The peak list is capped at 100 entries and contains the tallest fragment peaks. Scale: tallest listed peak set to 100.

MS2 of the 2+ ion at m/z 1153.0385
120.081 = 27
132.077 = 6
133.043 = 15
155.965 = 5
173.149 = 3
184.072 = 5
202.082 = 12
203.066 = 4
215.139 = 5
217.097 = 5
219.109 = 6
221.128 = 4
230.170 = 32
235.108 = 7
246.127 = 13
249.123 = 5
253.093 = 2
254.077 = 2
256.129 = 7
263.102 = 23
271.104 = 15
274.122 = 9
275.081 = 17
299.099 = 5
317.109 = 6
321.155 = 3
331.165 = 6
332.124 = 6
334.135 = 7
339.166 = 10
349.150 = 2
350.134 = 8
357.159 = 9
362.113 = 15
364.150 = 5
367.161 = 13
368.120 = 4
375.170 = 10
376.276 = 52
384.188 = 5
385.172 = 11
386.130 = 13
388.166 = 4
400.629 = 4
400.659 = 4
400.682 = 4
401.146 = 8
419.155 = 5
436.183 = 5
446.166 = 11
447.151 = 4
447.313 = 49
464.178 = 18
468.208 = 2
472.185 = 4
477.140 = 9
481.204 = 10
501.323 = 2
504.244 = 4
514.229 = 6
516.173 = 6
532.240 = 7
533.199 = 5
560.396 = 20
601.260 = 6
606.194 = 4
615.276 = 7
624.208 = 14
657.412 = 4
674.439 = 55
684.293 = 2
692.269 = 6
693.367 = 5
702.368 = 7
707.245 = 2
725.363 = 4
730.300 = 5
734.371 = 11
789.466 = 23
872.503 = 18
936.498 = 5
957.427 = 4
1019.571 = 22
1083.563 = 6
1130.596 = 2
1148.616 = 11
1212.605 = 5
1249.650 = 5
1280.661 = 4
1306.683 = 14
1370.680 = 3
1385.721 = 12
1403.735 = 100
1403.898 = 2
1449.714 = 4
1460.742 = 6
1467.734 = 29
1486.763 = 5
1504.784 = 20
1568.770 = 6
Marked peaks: 120.081 (F immonium), 133.043 (C(cam) immonium), 230.170 (whole tag), 235.108 (a2), 256.129 (internal TPG), 263.102 (b2), 299.099 (internal DSN-18), 317.109 (internal DSN), 332.124 (b3-18), 350.134 (b3), 357.159 (internal C(+57.02)IT-18), 362.113 (internal SNC(+57.02)), 375.170 (internal C(+57.02)IT), 376.276 (y1), 385.172 (internal PGTE), 388.166 (internal NC(+57.02)I), 436.183 (a4), 446.166 (b4-18), 447.151 (b4-17), 447.313 (y2), 464.178 (b4), 477.140 (internal DSNC(+57.02)), 532.240 (internal PGTEF), 560.396 (y3), 606.194 (b5-18), 624.208 (b5), 657.412 (y4-17), 674.439 (y4), 702.368 (y11-64(2+)), 725.363 (y11-18(2+)), 734.371 (y11(2+)), 789.466 (y5), 872.503 (y6-64), 936.498 (y6), 1019.571 (y7-64), 1083.563 (y7), 1148.616 (y8-64), 1212.605 (y8), 1306.683 (y10-64), 1370.680 (y10), 1403.735 (y11-64), 1449.714 (y11-18), 1467.734 (y11), 1504.784 (y12-64), 1568.770 (y12)
Match: FDSNC(+57.02)ITPGTEFM(+15.99)DNLAK(+229.16)
Probability correct: 99%
Monoisotopic mass: 2304.0605 Da | Precursor neutral mass: 2304.062 Da | Order not shown by the fragments: F1-D2, G9-T10

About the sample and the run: Species of origin: Rattus norvegicus. Digestion of the proteins employed trypsin. Spectra were recorded on Q Exactive using HCD fragmentation.